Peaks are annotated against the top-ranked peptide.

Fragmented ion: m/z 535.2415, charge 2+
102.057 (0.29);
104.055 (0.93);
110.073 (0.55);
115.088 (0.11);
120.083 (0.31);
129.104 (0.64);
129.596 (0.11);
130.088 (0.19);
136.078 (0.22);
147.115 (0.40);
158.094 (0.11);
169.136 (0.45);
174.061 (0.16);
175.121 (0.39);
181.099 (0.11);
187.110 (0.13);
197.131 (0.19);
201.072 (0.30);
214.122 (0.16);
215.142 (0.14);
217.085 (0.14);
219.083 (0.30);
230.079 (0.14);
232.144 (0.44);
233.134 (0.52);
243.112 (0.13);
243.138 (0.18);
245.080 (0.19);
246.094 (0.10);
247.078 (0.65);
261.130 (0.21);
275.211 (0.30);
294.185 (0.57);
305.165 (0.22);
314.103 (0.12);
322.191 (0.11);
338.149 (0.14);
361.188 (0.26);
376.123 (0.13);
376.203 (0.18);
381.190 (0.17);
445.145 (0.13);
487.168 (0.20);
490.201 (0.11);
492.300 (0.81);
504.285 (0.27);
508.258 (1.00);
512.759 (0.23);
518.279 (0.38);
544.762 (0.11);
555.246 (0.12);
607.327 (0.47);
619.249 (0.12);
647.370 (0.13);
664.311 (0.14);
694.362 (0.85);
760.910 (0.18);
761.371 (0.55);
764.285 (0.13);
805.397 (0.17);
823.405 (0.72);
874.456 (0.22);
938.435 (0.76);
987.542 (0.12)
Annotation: y1 = 175.121, y2 = 232.144, y3 = 361.188, y4 = 508.258, y5 = 607.327, y6 = 694.362, y7 = 823.405, y8 = 938.435, b2 = 247.078, b3 = 376.123, y1-NH3 = 158.094, y7-H2O = 805.397, b4-H2O = 445.145, a2 = 219.083, internal SV = 187.110, internal ES = 217.085, internal N(+0.98)E = 245.080, immonium E = 102.057, immonium M = 104.055, immonium F = 120.083
Peptide: MN(+0.98)ESVFEGR
Confidence: 99%
Mods: deamidation on N2 | Molecular formula: C44H68N12O17S | Mass error: +12.9 ppm | Matched intensity: 44% | Bonds covered: 8 of 8 | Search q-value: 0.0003 | Protein match: Ornithine carbamoyltransferase (argF, A0AAW9K323) | Protein positions: 1-9 | Protein's organism: Carnobacterium maltaromaticum | Order taken from the database: none

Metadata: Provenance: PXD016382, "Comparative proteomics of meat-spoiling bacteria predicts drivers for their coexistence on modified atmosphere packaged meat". Sample conditions: material: bacterial cells; medium: meat simulation medium; time: exponential growth phase. Proteolysis was carried out with trypsin. Spectra were recorded on Q Exactive HF-X using HCD fragmentation.